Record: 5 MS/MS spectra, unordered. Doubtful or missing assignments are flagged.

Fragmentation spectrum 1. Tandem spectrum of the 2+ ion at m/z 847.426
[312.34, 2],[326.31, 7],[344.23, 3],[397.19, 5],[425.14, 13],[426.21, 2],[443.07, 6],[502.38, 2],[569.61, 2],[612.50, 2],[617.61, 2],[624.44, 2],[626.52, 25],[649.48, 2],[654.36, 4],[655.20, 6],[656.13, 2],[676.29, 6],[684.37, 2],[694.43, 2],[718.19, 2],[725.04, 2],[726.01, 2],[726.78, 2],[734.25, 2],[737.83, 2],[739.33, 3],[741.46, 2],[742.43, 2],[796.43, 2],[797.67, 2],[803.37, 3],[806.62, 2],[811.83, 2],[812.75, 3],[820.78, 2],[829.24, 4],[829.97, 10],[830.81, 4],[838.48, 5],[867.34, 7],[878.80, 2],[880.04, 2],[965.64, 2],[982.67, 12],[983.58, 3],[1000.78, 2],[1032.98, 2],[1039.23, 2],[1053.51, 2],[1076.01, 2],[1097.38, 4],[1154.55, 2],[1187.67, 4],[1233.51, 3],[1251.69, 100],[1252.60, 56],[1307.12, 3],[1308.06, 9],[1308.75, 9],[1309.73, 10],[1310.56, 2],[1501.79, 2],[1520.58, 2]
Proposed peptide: IETVPTADAFM(ox)DLVR, 99%
From protein: Excitatory amino acid transporter 4 (Slc1a6, O35544) | Protein positions: 166-180 | Protein's organism: Mus musculus
Labelled peaks: y11 at 1251.69, y11 iso1 at 1252.60, y11^2 at 626.52, b4-H2O at 425.14, y8 at 982.67, y7 at 867.34, b3-H2O at 326.31, precursor-H2O^2 at 838.48, y8 iso1 at 983.58, b3 at 344.23, y10 at 1154.55, y8-NH3 at 965.64, a7 at 684.37, y6 at 796.43, y5 at 649.48, b4-H2O iso1 at 426.21, y4 at 502.38

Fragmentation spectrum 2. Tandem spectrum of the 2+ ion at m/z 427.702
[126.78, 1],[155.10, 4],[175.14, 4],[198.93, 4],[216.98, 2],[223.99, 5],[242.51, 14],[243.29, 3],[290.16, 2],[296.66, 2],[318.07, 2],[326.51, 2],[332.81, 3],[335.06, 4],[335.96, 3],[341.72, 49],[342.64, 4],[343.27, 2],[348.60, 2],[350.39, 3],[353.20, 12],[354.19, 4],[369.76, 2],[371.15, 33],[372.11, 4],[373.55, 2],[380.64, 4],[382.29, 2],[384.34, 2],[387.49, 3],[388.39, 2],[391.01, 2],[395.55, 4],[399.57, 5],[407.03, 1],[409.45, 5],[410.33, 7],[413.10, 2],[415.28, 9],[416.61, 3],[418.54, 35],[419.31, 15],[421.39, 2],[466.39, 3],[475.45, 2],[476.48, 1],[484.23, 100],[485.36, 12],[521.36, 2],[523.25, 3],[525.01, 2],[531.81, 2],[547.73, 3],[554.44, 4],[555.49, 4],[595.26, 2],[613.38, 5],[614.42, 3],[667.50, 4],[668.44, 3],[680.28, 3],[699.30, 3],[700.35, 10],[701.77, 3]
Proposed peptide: GPSEPPDR, 99%
From protein: Gamma-aminobutyric acid type B receptor subunit 1 (Gabbr1, Q9WV18) | Protein positions: 940-947 | Protein's organism: Mus musculus
Labelled peaks: y4 at 484.23, y6-H2O^2 at 341.72, precursor-H2O^2 at 418.54, b4 at 371.15, y4^2 at 242.51, y4 iso1 at 485.36, b4-H2O at 353.20, y6 at 700.35, y5 at 613.38, b2 at 155.10, b4-H2O iso1 at 354.19, b4 iso1 at 372.11, y1 at 175.14, b7 at 680.28

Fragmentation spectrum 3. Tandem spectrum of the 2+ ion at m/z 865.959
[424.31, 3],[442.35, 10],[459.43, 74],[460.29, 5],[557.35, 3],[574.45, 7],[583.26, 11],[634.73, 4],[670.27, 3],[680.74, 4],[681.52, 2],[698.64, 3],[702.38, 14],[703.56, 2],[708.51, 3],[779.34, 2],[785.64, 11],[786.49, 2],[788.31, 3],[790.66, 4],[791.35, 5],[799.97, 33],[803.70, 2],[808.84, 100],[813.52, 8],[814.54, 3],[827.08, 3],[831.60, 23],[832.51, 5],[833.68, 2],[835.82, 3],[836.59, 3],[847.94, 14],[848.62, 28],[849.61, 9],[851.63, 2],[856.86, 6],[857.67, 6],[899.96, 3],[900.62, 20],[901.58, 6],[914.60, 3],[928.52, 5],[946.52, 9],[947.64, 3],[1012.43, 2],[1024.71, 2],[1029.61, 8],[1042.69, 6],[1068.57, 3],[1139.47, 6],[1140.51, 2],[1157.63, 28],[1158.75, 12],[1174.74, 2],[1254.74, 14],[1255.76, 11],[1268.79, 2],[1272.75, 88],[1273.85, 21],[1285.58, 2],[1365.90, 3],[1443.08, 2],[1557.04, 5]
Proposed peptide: DSLISIRDEKDGLNR, 99%
From protein: Metabotropic glutamate receptor 1 (Grm1, P97772) | Protein positions: 125-139 | Protein's organism: Mus musculus
Labelled peaks: y14^2 at 808.84, b11 at 1272.75, y4 at 459.43, b10 at 1157.63, y7 at 831.60, b11 iso1 at 1273.85, b8 at 900.62, b11-H2O at 1254.74, y6 at 702.38, b10 iso1 at 1158.75, b7 at 785.64, y4-NH3 at 442.35, y8 at 946.52, y7-H2O at 813.52, b9 at 1029.61, y5 at 574.45, b8 iso1 at 901.58, b14 at 1557.04, y8-H2O at 928.52, y7 iso1 at 832.51, y4 iso1 at 460.29, y5-NH3 at 557.35, y12^2 at 708.51, y8 iso1 at 947.64, y6 iso1 at 703.56, b7 iso1 at 786.49

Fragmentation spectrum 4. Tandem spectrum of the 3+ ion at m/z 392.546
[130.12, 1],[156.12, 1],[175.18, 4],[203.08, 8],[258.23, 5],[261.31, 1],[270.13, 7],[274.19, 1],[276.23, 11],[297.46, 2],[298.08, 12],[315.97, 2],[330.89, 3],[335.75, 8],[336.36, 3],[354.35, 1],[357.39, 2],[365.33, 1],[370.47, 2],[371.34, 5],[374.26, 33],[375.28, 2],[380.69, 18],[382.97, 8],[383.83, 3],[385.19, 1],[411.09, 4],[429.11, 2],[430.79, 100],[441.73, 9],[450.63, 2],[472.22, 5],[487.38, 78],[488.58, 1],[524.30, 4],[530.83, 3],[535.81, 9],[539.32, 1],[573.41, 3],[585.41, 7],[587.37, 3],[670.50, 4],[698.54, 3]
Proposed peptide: DSLISIRDEK, 99%
From protein: Metabotropic glutamate receptor 1 (Grm1, P97772) | Protein positions: 125-134 | Protein's organism: Mus musculus
Labelled peaks: y7^2 at 430.79, y8^2 at 487.38, y6^2 at 374.26, b3-H2O at 298.08, y2 at 276.23, b8-H2O^2 at 441.73, b2 at 203.08, y2-H2O at 258.23, a2 at 175.18, y5^2 at 330.89, y9^2 at 530.83

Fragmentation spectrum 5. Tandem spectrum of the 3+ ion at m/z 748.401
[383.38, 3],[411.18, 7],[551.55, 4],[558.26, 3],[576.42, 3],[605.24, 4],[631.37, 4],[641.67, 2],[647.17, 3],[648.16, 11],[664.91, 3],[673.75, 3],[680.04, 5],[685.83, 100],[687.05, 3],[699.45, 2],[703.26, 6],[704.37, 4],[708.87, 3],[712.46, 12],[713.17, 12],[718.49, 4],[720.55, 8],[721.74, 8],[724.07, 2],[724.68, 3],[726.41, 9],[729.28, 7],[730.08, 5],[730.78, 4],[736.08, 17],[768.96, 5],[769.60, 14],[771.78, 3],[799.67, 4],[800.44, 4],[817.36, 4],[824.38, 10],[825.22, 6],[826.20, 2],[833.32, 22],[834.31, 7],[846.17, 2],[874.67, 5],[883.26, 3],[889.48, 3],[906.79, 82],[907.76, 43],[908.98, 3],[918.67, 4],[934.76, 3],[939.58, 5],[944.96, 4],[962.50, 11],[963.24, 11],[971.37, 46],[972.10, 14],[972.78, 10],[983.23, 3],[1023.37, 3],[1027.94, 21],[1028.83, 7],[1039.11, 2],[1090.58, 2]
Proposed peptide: none found

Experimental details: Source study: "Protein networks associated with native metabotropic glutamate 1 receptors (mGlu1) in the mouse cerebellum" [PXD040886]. Biological source: Mus musculus. enzyme=trypsin. The instrument was LTQ Orbitrap, and the fragmentation method was CID. Expect fragment mass errors of up to 0.5 m/z.